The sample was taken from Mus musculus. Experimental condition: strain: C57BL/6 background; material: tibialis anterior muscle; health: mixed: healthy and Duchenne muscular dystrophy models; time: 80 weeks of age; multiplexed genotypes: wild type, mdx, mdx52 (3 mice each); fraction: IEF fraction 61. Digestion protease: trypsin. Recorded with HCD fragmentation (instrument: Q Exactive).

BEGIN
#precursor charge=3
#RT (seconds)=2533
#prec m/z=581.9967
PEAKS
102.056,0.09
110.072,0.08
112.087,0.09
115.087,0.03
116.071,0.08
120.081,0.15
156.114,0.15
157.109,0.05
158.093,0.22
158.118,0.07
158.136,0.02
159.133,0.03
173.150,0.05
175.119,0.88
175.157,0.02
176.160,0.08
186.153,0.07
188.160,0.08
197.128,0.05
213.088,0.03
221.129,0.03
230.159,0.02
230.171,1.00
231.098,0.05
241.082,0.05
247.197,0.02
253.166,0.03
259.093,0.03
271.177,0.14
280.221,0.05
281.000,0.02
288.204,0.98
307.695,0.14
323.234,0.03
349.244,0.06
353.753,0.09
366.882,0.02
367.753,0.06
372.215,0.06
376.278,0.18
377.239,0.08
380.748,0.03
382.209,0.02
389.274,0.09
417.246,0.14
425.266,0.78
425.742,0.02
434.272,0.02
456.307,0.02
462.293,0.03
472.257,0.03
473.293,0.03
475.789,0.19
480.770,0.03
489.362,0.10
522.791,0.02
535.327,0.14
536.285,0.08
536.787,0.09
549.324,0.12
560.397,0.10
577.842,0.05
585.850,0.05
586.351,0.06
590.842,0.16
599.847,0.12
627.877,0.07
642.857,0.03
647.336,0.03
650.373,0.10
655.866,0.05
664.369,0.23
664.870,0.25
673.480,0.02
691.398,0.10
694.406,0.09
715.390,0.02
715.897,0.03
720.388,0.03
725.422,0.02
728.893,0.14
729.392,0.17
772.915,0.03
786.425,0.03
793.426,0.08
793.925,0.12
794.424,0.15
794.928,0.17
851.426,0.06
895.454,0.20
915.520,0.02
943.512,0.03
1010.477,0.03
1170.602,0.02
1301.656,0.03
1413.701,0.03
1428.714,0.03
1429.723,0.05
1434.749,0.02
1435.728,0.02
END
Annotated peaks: 175.119 y1, 288.204 y2, 417.246 y3, 647.336 y5, 895.454 y7, 1010.477 y8, 377.239 b1, 367.753 b2²⁺, 425.266 b3²⁺, 475.789 b4²⁺, 549.324 b5²⁺, 599.847 b6²⁺, 664.369 b7²⁺, 728.893 b8²⁺, 157.109 y1-H2O, 158.093 y1-NH3, 271.177 y2-NH3, 590.842 b6-H2O²⁺, 349.244 a1, 213.088 internal TE-H2O, 231.098 internal TE, 241.082 internal EE-H2O, 259.093 internal EE, 473.293 internal K[+229.1629]D, 102.056 imm. E, 112.087 imm. R-NH3, 120.081 imm. F, 230.171 intact tag, 664.870 b7²⁺+i, 729.392 b8²⁺+i
Candidate sequences: {"[+229.1629]-FK[+229.1629]DTFTEELR": 0.99}
Modified residues: a TMT 6/10/11-plex tag on the N-terminus and a TMT 6/10/11-plex tag on K2
Elemental formula: C74[13C]8H128N16[15N]2O23
Theoretical neutral mass: 1742.9609 Da
Error: +4.2 ppm
Matched intensity: 63%
Bond coverage: 9 of 9
Protein match: Ncbp2 antisense 2 (head to head) (Ncbp2as2, A0A0J9YTR2)
Position in protein: 69-78
Species: Mus musculus